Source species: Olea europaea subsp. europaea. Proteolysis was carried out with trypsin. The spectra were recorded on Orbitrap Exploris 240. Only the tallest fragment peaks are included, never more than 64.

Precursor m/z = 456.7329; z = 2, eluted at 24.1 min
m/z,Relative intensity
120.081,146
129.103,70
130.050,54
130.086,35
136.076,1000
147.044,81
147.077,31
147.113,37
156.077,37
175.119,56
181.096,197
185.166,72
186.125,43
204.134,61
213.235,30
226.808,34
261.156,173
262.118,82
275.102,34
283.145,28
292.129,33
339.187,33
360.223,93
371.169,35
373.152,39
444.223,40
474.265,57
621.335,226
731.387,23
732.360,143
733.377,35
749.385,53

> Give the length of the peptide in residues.
Peptide length = 8 residues.

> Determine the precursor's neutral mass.
Evaluating 2 × (m/z − 1.00728) gives 911.451 Da.

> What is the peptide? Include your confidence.
YQFNVGGK [very strong]

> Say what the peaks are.
120.081 = imm. F, 129.103 = y1-18, 130.086 = y1-17, 136.076 = imm. Y, 147.113 = y1, 186.125 = y2-18, 204.134 = y2, 261.156 = y3, 262.118 = internal FN, 275.102 = b2-17, 292.129 = b2, 360.223 = y4, 474.265 = y5, 621.335 = y6, 732.360 = y7-17

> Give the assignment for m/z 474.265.
The peak at m/z 474.265 is assigned to y5, which represents the last 5 residues (NVGGK), charge 1+.

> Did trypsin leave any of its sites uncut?
No missed sites.

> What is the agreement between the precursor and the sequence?
From the calculated m/z, 456.7323, an error of +1.2 ppm follows.